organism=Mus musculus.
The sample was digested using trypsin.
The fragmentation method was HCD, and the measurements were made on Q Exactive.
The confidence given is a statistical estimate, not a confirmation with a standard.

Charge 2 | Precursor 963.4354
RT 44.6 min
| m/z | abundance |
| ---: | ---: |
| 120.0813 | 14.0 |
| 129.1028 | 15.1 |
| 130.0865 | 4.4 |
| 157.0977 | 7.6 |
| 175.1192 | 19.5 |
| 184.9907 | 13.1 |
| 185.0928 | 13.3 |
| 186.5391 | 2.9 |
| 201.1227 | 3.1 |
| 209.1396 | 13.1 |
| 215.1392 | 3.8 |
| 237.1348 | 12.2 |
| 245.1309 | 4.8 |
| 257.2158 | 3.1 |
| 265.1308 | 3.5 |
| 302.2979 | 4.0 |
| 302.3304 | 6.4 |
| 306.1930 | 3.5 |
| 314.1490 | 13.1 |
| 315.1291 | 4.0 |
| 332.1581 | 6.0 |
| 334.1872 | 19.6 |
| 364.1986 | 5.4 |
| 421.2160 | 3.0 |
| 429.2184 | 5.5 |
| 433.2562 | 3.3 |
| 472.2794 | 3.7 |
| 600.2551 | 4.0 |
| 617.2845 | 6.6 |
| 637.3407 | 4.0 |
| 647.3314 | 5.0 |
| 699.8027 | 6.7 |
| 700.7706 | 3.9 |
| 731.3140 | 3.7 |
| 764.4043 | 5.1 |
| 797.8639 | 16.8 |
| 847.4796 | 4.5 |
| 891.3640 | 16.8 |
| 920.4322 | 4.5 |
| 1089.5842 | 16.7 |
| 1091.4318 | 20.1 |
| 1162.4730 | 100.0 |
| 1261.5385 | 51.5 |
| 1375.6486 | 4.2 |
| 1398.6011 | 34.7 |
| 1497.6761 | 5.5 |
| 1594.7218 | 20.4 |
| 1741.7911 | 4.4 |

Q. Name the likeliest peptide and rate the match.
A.
1. SPFPVHVAEAC[Carbamidomethyl]NPNAC[Carbamidomethyl]R 0.90

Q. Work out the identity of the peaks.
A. 120.0813 [imm F] | 157.0977 [a2+] | 175.1192 [y1+] | 185.0928 [b2+] | 209.1396 [int. VH-CO] | 237.1348 [int. VH] | 245.1309 [int. PF] | 314.1490 [b3-H2O+] | 332.1581 [b3+] | 334.1872 [int. PVH] | 429.2184 [b4+] | 433.2562 [int. PVHV] | 600.2551 [y5-NH3+] | 617.2845 [y5+] | 647.3314 [b6-H2O+] | 699.8027 [y12++] | 731.3140 [y6+] | 764.4043 [b7+] | 797.8639 [y14++] | 891.3640 [y7+] | 1091.4318 [y9+] | 1162.4730 [y10+] | 1261.5385 [y11+] | 1398.6011 [y12+] | 1497.6761 [y13+] | 1594.7218 [y14+] | 1741.7911 [y15+]

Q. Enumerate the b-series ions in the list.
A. b2, b3, b4 and b7.

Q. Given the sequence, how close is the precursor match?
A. From the calculated m/z, 963.4409, an error of -5.7 ppm follows.